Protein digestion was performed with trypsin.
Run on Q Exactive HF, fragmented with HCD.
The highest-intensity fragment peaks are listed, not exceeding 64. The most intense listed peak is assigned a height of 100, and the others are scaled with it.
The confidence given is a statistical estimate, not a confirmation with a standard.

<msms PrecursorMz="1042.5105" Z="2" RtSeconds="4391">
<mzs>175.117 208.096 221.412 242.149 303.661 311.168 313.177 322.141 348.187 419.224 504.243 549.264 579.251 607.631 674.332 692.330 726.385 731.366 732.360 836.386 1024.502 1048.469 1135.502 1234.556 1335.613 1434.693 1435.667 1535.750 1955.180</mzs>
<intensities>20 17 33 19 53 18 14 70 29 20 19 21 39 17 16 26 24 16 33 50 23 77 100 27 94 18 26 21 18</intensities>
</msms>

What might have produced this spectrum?
TGYLNTVTVSPDGSLC[Carbamidomethyl]ASGGK [90%]

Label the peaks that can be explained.
y12	1135.502
y14	1335.613
y11	1048.469
b3	322.141
y9	836.386
y6	579.251
b7-NH3	732.360
y4	348.187
y13	1234.556
y7	692.330
y16	1535.750
b5	549.264
y5	419.224
y15	1434.693
b7-H2O	731.366
y7-H2O	674.332

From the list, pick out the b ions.
b3 and b5.

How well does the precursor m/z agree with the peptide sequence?
The m/z should be 1042.5019 in theory, so the error is +8.3 ppm.